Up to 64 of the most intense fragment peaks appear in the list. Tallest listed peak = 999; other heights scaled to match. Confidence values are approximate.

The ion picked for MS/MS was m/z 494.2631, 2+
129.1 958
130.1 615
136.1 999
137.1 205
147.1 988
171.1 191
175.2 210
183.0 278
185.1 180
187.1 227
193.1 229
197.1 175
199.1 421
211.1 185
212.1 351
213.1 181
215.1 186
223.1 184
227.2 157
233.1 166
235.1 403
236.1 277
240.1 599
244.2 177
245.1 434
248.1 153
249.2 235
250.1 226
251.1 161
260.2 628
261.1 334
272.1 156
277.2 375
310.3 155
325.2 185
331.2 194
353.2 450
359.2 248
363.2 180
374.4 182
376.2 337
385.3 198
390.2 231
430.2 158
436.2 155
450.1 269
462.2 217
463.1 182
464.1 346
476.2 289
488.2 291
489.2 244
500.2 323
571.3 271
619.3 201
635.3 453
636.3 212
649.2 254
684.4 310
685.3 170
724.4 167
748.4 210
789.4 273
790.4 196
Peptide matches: {"[Gln->pyro-Glu]-QQLM[Oxidation]EVLK": "high, 99%"}
Precursor error: +1.0 ppm
Taxon: Mus musculus
Annotation: 129.1 [y1-H2O], 147.1 [y1], 212.1 [a2], 223.1 [b2-NH3], 240.1 [b2], 245.1 [y4^2+], 260.2 [y2], 325.2 [a3], 353.2 [b3], 359.2 [y3], 488.2 [y4], 500.2 [b4], 635.3 [y5], 636.3 [y5 isotope], 748.4 [y6]

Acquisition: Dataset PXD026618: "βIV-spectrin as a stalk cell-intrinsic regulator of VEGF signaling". The sample is from Mus musculus. Sample conditions: material: endothelial cells. The instrument in this experiment was Orbitrap Fusion Lumos. Fragment masses are of low resolution, good to about 0.5 m/z.